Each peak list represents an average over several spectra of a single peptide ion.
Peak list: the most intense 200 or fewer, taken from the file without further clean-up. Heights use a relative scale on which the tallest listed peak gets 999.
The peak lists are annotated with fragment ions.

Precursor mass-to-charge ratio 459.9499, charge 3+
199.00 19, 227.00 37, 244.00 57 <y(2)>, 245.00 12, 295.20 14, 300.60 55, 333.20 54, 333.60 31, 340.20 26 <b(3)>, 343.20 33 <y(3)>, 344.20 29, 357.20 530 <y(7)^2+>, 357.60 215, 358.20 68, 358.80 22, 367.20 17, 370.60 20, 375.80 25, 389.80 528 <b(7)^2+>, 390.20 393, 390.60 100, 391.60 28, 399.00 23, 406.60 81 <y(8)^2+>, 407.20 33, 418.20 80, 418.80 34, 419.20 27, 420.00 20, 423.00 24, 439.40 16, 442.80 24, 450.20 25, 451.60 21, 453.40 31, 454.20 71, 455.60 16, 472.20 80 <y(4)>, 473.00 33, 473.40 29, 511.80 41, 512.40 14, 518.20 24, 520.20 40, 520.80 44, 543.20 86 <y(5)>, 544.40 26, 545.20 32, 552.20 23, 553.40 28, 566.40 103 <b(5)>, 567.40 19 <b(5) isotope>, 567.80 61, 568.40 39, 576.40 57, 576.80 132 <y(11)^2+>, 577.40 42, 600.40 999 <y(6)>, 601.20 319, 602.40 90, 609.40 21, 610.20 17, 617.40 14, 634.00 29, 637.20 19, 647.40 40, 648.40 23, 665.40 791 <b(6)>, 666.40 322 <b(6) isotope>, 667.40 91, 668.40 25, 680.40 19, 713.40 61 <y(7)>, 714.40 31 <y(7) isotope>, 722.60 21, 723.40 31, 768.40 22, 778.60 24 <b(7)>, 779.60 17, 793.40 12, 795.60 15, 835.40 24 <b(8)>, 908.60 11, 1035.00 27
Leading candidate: ILIPEVLGAEVPK, high
Mods: none
Formula: C65H112N14O18
Calculated monoisotopic mass: 1376.8279 Da
Explained intensity: 57%
Backbone bonds with an ion: 9 of 12
Stretches of unproven order: P4-E5, P12-K13

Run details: Material from Danio rerio was analysed. Tandem mass spectra were obtained by CID. Fragments were measured at unit resolution, so match them within 0.5 m/z.